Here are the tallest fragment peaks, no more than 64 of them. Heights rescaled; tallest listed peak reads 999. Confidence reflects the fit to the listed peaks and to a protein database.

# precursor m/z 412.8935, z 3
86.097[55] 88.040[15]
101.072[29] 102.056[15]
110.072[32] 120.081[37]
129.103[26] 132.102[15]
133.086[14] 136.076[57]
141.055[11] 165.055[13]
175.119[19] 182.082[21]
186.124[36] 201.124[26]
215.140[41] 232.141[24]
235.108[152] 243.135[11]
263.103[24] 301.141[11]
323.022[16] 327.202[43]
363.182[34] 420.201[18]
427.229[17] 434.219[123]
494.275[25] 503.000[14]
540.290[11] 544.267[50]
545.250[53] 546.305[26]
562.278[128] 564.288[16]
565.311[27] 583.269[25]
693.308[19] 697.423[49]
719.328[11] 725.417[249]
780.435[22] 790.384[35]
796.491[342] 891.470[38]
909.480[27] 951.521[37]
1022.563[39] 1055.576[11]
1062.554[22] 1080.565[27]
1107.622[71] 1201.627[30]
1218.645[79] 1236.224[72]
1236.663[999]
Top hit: ERIRVYMNR - 90%
PTMs: none | Chemical formula: C52H89N19O14S | Monoisotopic mass: 1235.6557 Da | Error: +2.4 ppm | Matched intensity: 38% | Backbone bonds with an ion: 5 of 8 | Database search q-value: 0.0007 | Source protein: Nuclear nucleic acid-binding protein C1D (C1D, Q13901) | Measured neutral mass: 1235.659 Da
Assignments:
175.119: y(1)
420.201: y(3)
583.269: y(4)
951.521: y(7)
1107.622: y(8)
1062.554: b(8)
102.056: a(1)
1236.663: precursor
86.097: immonium L/I
136.076: immonium Y

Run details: Species sampled: Homo sapiens. Recorded for this sample: material: xenograft tumor from NSG mouse; clinical group: acute myeloid leukemia; extract: MHC class I peptides. Prep note: protease digestion skipped. The mass spectrometer used for acquisition was Q Exactive HF.